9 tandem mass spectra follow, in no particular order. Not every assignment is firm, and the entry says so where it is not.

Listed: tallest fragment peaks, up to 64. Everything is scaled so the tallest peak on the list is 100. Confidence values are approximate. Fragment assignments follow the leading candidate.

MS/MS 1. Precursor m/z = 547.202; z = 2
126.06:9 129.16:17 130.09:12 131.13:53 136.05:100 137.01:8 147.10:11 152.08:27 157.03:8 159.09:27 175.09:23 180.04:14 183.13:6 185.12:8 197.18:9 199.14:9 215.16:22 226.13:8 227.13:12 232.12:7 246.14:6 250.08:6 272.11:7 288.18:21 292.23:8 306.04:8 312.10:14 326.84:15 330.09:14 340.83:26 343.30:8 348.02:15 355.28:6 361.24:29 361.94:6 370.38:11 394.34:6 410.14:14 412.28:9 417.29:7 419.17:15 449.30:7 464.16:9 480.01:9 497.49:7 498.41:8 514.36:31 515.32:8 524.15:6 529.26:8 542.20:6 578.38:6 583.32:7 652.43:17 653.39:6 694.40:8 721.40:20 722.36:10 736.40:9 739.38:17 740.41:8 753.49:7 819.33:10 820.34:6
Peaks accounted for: a2 131.13, y4 514.36, b2 159.09, y1 175.09, y2 288.18, y4 13C 515.32, y1-H2O 157.03, y5-H3PO4^2+ 292.23, y3 417.29, y5-H3PO4 583.32, b3 246.14
Candidate sequences:
  SASS(ph)S(ph)PEIR - leaning
  SAS(ph)SS(ph)PEIR - doubtful
Positional isomers that this scan does not fully resolve.
Protein: Serine/arginine repetitive matrix protein 2 (Srrm2, Q8BTI8)
Residues: 1665-1673
Precursor neutral mass: 1092.389 Da

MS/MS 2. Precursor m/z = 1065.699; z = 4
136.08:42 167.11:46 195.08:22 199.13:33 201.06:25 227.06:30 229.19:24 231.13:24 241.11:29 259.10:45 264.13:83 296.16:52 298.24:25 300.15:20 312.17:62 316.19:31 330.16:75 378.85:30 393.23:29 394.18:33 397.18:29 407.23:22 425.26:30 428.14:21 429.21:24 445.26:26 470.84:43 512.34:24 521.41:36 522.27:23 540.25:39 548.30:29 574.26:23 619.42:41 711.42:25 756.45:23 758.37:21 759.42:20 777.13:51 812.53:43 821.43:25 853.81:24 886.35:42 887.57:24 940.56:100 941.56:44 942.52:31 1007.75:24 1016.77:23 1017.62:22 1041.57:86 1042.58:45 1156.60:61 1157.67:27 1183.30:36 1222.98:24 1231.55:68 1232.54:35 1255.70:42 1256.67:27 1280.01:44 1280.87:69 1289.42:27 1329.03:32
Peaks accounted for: y9 940.56, b3 330.16, y23^2+ 1280.87, b3-H2O 312.17, y11 1156.60, y15^2+ 777.13, y3^2+ 167.11, b2 259.10, y9 13C 941.56, y9^2+ 470.84, y12 1255.70, y6 619.42, b5-H2O 540.25, y10^2+ 521.41, y22-H3PO4^2+ or y21^2+ 1183.30, b4-H2O 425.26, y7^2+ 378.85, y5 548.30, b2-H2O 241.11, y12 13C 1256.67, y11 13C 1157.67, y2-NH3 229.19, a2 231.13, y7 756.45, b7 758.37
Candidate sequences:
  EEALDEAEEPES(ph)PPPPPRS(ph)PS(ph)PEPTVVDTPSHASQSAR - fairly confident
Elemental formula: C170H266N47O75P3
Cleavages seen: 13 of 37
Protein: Arginine-glutamic acid dipeptide repeats protein (Rere, Q80TZ9)
Residues: 1087-1124
Precursor neutral mass: 4258.767 Da
Order not fixed by the main ion series: L4-A7, E8-P15, P16-E23, P24-V26, P30-S31, S34-Q35, S36-R38

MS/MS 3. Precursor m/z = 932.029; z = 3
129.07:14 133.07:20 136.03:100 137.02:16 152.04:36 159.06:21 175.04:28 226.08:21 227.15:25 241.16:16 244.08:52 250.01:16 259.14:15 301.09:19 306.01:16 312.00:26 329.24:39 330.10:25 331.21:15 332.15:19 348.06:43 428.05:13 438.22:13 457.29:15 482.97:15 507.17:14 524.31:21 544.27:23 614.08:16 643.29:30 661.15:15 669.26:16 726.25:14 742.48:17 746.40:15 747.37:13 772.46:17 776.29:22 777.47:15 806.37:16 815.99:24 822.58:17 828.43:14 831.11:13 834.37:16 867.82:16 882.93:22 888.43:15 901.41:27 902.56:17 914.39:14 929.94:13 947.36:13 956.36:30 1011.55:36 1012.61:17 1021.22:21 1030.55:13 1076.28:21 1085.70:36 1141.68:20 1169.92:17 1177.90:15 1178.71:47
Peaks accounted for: b2 244.08, y3 329.24, b16^2+ 1011.55, y6 643.29, y1 175.04, y8 901.41, y5 544.27, b14^2+ 882.93, b2-H2O 226.08, b17^2+ 1076.28, b3 301.09, y7 772.46, y8 13C 902.56, b11-H3PO4^2+ 669.26, y4 457.29, y9 1030.55, b15^2+ 947.36
Candidate sequences:
  DQGEEEES(ph)S(ph)RQEAEEEEVSKPGR - confident
Elemental formula: C103H166N32O55P2
Cleavages seen: 10 of 22
Protein: ATP-binding cassette sub-family A member 7 (Abca7, Q91V24)
Residues: 2117-2139
Precursor neutral mass: 2793.065 Da
Order not fixed by the main ion series: D1-Q2, E4-E14, P21-G22

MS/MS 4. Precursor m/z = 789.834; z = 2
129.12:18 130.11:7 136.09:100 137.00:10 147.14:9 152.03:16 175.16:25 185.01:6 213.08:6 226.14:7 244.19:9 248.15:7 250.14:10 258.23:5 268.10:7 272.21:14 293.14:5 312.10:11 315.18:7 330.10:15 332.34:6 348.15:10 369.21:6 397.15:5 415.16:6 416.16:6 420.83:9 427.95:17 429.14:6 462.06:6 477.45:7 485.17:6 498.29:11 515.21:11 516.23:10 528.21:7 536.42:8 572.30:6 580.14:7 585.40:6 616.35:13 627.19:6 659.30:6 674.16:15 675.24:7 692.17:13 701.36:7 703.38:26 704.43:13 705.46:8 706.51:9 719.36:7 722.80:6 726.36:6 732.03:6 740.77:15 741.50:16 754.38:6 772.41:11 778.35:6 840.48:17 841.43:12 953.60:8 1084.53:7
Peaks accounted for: y7 703.38, y1 175.16, y8 840.48, y3-NH3 330.10, y2-H2O 272.21, y7 13C 704.43, y6 616.35, y5-NH3 498.29, y5 515.21, b3-H2O 348.15, y8^2+ 420.83, y13^2+ 706.51, y9 953.60, b5-H3PO4 528.21, y9^2+ 477.45, y10 1084.53, b3-H3PO4 268.10, b7-H3PO4 778.35, b4-H3PO4 397.15
Candidate sequences:
  S(ph)PTEMLHSTPAGDR - leaning
  SPT(ph)EMLHSTPAGDR - doubtful
Positional isomers that this scan does not fully resolve.
Protein: Transmembrane protein 41B (Tmem41b, Q8K1A5)
Residues: 10-23
Precursor neutral mass: 1577.653 Da

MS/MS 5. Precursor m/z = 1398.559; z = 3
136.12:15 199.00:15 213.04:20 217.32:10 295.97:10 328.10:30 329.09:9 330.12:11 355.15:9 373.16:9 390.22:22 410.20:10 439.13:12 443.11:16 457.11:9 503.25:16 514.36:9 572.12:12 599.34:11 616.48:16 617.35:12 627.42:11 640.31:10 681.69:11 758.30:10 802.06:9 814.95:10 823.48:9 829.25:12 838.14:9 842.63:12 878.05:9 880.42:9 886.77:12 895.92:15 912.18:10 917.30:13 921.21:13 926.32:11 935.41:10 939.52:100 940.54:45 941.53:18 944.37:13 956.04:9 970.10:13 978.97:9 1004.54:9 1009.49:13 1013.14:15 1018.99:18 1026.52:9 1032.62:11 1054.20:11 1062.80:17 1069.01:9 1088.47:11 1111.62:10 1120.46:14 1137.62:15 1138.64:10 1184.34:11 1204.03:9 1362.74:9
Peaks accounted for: nothing assigned
Candidate sequences: no confident match
Precursor neutral mass: 4192.655 Da

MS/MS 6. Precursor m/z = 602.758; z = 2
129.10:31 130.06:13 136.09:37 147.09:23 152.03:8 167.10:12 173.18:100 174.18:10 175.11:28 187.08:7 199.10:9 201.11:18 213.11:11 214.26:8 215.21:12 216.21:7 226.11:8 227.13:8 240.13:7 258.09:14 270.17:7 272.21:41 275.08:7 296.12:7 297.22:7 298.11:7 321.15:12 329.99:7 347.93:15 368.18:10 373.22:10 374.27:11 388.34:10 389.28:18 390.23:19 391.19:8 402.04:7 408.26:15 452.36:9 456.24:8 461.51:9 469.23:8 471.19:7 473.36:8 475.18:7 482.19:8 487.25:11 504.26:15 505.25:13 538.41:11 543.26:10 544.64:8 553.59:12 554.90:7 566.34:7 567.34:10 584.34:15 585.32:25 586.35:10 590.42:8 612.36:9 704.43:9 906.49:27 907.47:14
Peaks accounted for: a2 173.18, y1-H2O 129.10, y9-H3PO4 906.49, y1 147.09, y4-H2O 390.23, b2 201.11, y4 408.26, y5-NH3 504.26, y9-H3PO4 13C 907.47, y3 321.15, y7-H3PO4 704.43, y6-H3PO4 590.42, b3-H2O 270.17
Candidate sequences:
  TVSDNS(ph)LSSSK - tentative
  TVS(ph)DNSLSSSK - tentative
Positional isomers that this scan does not fully resolve.
Protein: Formin-binding protein 1 (Fnbp1, Q80TY0)
Residues: 294-304
Precursor neutral mass: 1203.501 Da

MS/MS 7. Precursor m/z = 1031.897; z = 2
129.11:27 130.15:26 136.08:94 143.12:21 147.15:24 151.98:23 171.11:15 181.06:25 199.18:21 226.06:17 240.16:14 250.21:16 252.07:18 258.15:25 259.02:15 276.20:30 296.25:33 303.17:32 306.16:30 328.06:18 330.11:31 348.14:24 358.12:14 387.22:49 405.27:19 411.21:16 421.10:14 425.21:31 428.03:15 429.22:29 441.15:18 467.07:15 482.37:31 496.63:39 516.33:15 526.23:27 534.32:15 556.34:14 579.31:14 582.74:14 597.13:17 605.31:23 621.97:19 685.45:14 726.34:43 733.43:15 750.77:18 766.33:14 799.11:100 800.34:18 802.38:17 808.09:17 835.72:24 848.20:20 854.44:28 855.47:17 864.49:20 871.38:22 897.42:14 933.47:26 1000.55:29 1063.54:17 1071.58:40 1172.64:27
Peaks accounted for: y3-H2O 387.22, y2 276.20, y1-H2O 129.11, y2-H2O 258.15, y1 147.15, y5 605.31, b2 143.12, y3 405.27, y7-H3PO4 802.38, y6 733.43, y4 534.32, y4-H2O 516.33
Candidate sequences:
  AAQPPTET(ph)AESS(ph)QAEEEK - doubtful
  AAQPPT(ph)ETAESS(ph)QAEEEK - doubtful
  AAQPPTET(ph)AES(ph)SQAEEEK - doubtful
  AAQPPT(ph)ETAES(ph)SQAEEEK - doubtful
Positional isomers that this scan does not fully resolve.
Protein: Neuromodulin (Gap43, P06837)
Residues: 182-199
Precursor neutral mass: 2061.779 Da

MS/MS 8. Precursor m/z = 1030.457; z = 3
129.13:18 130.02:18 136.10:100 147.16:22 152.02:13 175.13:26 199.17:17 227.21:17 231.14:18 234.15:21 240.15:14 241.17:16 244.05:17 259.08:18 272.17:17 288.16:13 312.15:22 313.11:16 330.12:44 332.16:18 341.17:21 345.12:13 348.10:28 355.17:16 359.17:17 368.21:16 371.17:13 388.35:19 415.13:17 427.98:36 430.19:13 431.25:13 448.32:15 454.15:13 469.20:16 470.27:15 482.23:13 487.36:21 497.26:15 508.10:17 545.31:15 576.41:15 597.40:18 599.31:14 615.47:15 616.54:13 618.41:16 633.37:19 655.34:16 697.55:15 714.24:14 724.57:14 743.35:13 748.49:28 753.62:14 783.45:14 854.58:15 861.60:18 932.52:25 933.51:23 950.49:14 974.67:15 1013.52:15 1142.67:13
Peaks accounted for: nothing assigned
Candidate sequences: unidentified
Precursor neutral mass: 3088.349 Da

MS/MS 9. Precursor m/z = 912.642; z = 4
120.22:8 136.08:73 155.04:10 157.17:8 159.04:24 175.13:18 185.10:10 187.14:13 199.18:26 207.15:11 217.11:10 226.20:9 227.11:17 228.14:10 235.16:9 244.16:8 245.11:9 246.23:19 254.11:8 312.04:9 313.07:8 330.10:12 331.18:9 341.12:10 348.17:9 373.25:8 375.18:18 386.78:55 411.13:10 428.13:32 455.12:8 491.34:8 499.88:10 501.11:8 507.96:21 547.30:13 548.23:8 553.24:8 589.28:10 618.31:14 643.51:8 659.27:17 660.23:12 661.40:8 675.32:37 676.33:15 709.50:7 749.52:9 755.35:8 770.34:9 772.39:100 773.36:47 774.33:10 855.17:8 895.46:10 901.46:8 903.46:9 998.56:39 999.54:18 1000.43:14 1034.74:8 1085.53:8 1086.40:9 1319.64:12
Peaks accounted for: nothing assigned
Candidate sequences: not identified
Precursor neutral mass: 3646.539 Da

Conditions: The sample derives from Mus musculus. Run on Orbitrap Fusion Lumos. The fragment scans are low resolution (about ±0.5 m/z).